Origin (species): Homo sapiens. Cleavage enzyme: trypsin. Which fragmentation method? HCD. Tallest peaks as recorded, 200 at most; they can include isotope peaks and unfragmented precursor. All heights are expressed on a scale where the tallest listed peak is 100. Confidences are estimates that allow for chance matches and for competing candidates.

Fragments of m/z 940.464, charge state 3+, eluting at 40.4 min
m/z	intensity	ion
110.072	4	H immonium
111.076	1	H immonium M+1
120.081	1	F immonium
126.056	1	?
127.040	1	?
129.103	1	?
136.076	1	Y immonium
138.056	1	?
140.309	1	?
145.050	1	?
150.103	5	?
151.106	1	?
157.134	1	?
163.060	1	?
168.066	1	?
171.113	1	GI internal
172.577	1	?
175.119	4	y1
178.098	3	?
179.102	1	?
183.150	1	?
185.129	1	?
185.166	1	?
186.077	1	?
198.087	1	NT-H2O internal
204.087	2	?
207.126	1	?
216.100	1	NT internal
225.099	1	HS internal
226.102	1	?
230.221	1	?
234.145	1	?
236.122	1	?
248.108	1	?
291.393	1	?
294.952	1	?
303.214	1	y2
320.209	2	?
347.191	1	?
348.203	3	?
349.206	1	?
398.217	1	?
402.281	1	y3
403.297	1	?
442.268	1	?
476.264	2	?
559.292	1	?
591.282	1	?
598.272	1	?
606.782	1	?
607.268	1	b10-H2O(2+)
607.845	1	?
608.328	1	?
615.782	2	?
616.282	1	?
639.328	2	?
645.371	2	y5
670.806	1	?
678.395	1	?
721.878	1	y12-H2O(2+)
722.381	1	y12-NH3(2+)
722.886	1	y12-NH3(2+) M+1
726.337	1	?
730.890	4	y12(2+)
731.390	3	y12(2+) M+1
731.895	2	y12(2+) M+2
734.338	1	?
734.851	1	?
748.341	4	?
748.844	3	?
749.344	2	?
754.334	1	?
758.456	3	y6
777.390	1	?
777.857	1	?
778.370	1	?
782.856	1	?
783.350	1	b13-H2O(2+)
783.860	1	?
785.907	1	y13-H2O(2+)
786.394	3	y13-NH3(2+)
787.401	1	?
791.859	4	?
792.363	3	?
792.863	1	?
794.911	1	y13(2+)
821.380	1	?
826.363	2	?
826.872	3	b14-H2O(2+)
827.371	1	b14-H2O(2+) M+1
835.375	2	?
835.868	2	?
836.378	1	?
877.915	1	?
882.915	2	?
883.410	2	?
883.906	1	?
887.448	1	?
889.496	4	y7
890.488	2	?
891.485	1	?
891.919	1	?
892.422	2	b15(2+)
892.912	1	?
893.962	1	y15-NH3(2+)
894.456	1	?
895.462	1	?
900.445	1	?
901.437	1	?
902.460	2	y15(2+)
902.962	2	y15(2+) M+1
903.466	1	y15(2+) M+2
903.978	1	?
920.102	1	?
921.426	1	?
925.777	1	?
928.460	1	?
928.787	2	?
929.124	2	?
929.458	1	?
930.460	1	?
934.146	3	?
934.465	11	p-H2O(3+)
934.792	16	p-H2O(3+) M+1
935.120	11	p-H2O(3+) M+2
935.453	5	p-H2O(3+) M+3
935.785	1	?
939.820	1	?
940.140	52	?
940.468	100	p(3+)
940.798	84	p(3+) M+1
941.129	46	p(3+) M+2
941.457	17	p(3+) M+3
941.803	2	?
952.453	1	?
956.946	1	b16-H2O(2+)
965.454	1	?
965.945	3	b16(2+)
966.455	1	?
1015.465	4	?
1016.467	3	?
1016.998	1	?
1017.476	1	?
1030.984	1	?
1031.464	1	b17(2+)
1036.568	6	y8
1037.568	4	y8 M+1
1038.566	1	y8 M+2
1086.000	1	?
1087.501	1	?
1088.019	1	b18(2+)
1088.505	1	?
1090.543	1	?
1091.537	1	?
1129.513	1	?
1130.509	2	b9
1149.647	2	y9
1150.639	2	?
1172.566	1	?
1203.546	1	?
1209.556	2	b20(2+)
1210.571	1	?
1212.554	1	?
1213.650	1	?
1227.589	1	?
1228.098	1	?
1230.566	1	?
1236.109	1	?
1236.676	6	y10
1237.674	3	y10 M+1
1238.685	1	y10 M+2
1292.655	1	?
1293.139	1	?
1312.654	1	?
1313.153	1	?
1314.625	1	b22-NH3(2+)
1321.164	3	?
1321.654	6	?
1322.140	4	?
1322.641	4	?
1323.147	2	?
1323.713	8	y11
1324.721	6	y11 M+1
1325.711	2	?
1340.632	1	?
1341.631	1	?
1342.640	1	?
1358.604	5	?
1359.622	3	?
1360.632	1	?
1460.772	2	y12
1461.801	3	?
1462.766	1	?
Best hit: [Acetyl]-HGIQYFNNNTQHSSLFMLNEVKR (0.99)
Formula: C124H187N37O37S; Intensity explained: 64%; Bond coverage: 14 of 22; Neutral mass: 2818.370 Da